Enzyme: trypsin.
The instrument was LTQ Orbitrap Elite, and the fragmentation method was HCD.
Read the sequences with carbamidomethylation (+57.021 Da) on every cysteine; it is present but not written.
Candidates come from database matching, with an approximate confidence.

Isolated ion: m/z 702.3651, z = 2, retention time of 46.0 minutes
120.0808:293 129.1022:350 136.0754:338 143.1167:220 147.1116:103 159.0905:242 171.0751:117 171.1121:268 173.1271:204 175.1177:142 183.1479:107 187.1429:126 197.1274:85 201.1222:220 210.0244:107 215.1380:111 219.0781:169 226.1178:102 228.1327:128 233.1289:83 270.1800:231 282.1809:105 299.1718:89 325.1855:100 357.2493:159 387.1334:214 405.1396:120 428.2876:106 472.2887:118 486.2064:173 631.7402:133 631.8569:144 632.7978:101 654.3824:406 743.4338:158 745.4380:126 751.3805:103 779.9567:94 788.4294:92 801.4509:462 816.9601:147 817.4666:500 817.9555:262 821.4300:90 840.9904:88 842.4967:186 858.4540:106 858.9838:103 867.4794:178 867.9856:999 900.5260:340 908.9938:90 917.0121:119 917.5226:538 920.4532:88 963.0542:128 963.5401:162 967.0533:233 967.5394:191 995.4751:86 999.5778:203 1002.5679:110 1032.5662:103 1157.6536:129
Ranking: {"DMGTVVFPEAPLK": "high"}
Monoisotopic mass: 1402.7166 Da
Error: -0.7 ppm
Intensity explained: 28%
Bond coverage: 8 of 12
Residues whose order the peaks leave open: D1-M2, G3-T4, P8-E9, P11-L12
Peak annotations:
- 120.08: imm. F
- 129.10: y1-H2O
- 147.11: y1
- 219.08: a2
- 282.18: int(APL)
- 357.25: y3
- 387.13: b4-H2O
- 405.14: b4
- 428.29: y4
- 486.21: b5-H2O
- 654.38: y6
- 801.45: y7
- 900.53: y8
- 999.58: y9
- 1157.65: y11